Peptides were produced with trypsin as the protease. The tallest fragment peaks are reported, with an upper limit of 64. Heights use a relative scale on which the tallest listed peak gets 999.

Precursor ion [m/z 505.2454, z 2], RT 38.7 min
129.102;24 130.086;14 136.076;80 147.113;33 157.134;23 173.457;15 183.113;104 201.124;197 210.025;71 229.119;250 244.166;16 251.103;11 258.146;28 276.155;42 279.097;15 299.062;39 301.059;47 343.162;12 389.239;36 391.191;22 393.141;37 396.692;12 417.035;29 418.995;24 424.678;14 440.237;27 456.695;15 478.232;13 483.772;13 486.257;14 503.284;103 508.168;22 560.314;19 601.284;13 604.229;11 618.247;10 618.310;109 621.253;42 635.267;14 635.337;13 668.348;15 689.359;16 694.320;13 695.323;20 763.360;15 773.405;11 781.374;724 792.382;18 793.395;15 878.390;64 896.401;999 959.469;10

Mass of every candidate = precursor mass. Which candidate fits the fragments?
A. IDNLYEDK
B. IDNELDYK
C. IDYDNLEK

Best fit: C
b and y ions matched to peaks: 6 for A, 6 for B and 10 for C.

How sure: 99%
Labelled peaks:
m/z 896.401: y(7)
m/z 781.374: y(6)
m/z 229.119: b(2)
m/z 201.124: a(2)
m/z 618.310: y(5)
m/z 503.284: y(4)
m/z 136.076: Y immonium
m/z 878.390: y(7)-H2O
m/z 621.253: b(5)
m/z 276.155: y(2)
m/z 393.141: internal YDN
m/z 389.239: y(3)
m/z 147.113: y(1)
m/z 258.146: y(2)-H2O
m/z 129.102: y(1)-H2O
m/z 508.168: internal DYDN
m/z 391.191: y(6)^2
m/z 279.097: internal DY
m/z 763.360: y(6)-H2O
m/z 486.257: y(4)-NH3
m/z 130.086: y(1)-NH3
m/z 601.284: y(5)-NH3
m/z 343.162: internal DNL
m/z 251.103: internal DY-CO
m/z 604.229: b(5)-NH3